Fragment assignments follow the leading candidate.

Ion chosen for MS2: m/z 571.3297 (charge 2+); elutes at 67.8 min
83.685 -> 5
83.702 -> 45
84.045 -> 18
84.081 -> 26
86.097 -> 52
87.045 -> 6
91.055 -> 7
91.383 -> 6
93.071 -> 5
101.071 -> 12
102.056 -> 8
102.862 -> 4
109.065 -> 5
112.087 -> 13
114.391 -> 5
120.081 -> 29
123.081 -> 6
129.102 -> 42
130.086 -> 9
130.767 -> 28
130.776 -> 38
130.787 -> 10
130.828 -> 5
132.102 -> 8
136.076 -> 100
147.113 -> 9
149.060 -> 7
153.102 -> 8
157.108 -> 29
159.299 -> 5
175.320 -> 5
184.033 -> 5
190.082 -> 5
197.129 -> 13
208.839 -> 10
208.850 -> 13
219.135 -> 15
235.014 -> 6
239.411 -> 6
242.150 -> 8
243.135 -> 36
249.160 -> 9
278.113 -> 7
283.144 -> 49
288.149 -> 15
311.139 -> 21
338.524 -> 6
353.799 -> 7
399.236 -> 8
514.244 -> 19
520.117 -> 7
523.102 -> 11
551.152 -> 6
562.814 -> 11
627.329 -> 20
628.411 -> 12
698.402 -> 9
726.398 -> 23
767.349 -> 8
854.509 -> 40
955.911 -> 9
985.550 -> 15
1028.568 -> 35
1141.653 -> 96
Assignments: 84.05 [imm(E-H2O)], 86.10 [imm(L/I)], 101.07 [imm(Q)], 102.06 [imm(E)], 112.09 [imm(R-NH3)], 132.10 [y1], 242.15 [y2-H2O], 243.14 [y2-NH3], 288.15 [b2], 399.24 [y3-NH3], 514.24 [b4], 562.81 [p-NH3 2+], 627.33 [b5], 628.41 [y5], 698.40 [a6], 726.40 [b6], 854.51 [y7], 985.55 [y8], 1141.65 [p]
Proposed peptides: {"RMPELVRQL": "99%"}
Mods: none; Elemental formula: C49H88N16O13S; Calculated monoisotopic mass: 1140.6437 Da; Error: +1.0 ppm; Bonds covered: 6 of 8; Source protein: Tetratricopeptide repeat protein 7A (TTC7A, Q9ULT0); Location: 28-36; Precursor neutral mass: 1140.645 Da

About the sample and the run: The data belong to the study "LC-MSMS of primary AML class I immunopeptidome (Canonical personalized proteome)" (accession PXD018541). Organism(s): Homo sapiens. Conditions of this sample: material: leukemic blasts; clinical group: acute myeloid leukemia; extract: MHC class I peptides. Was there a digestion step? No, the peptides were measured without protease treatment. Data were collected on Q Exactive HF.